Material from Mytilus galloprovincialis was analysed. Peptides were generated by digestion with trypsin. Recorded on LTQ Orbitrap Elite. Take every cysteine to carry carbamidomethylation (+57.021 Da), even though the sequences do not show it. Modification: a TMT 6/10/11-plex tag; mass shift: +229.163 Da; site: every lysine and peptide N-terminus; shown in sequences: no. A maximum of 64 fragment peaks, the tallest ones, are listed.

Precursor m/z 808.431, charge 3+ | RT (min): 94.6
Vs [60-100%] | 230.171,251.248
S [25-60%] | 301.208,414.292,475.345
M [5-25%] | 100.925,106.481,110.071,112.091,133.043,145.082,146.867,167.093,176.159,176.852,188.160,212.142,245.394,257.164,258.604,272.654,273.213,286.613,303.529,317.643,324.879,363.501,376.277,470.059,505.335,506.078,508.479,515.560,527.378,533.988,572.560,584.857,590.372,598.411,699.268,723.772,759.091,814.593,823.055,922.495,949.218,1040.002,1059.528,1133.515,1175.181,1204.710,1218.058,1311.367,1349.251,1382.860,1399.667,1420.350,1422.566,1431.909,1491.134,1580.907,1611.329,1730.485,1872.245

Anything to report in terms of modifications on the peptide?
Modifications to report: none.

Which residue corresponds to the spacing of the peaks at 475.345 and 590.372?
The distance between the peaks is 115.027, which fits the residue mass of aspartate (D), 115.027.

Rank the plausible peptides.
AIIACDGECPCKDVK (very strong, 99%)

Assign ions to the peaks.
y1 at 376.277; y2 at 475.345; y3 at 590.372; y6 at 1204.710; b1 at 301.208; b2 at 414.292; b3 at 527.378; b4 at 598.411; b8 at 1059.528; a1 at 273.213; imm. C(cam) at 133.043; whole tag at 230.171

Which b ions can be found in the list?
b1, b2, b3, b4 and b8.

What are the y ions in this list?
y1, y2, y3 and y6.